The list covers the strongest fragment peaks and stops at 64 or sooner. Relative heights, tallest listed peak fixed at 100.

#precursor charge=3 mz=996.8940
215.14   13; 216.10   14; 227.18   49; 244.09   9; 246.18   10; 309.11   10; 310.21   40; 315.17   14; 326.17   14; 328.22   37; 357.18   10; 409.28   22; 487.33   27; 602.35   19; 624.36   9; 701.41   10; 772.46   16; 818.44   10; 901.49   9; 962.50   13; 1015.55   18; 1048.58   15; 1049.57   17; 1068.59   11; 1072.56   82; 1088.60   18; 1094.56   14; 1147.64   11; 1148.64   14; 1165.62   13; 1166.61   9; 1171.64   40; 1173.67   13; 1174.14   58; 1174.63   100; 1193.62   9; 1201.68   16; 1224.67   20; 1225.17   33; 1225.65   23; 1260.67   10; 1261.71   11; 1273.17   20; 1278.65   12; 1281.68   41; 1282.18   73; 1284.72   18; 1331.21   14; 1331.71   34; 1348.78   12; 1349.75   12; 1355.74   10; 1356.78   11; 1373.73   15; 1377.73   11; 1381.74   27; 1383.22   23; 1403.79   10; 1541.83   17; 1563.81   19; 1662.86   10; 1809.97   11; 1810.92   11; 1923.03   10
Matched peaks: y2+ +VK (246.18) | y4+ +QL (487.33) | y5+ +D (602.35) | y6+ +V (701.41) | y7+ +A (772.46) | y8+ +E (901.49) | y9+ +N (1015.55) | y10+ +G (1072.56) | y11+ +V (1171.64) | y12+ +L (1284.72) | y13+ +A (1355.74) | y15+ +GE[Cation:Na] (1563.81) | y16+ +V (1662.86) | y17+ +F (1809.97) | y18+ +L (1923.03) | y22++ (1174.14) | y23++ +T (1224.67) | y24++ +N (1281.68) | y25++ +V (1331.21) | y26++ +T (1381.74) | b2+ +LI (227.18) | b3+ +T (328.22) | y22-NH3++ (1165.62) | y24-NH3++ (1273.17) | b3-H2O+ (310.21) | b4-H2O+ (409.28) | b6-H2O+ (624.36) | b10-NH3+ (1049.57) | internal IT (215.14) | internal NT (216.10) | internal NE (244.09) | internal TVN (315.17) | internal PDL (326.17) | internal DQL (357.18) | y22++ 13C (1174.63) | y23++ 13C (1225.17) | y24++ 13C (1282.18) | y25++ 13C (1331.71)
Candidates:
1. LITVNTPDLVLFVGEALVGNEAVDQLVK plus a sodium ion in place of a proton (+21.982 Da), site not determined 90%
From protein: Signal recognition particle receptor subunit alpha (SRPRA, P08240) | Protein positions: 538-565

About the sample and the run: In terms of species, the sample is from Homo sapiens. The sample: material: anti-Flag immunoprecipitate from whole-cell lysate; extract: Flag affinity pull-down, SDS-PAGE gel bands. The sample was digested using trypsin. MS2 spectra: HCD, acquired on Q Exactive HF.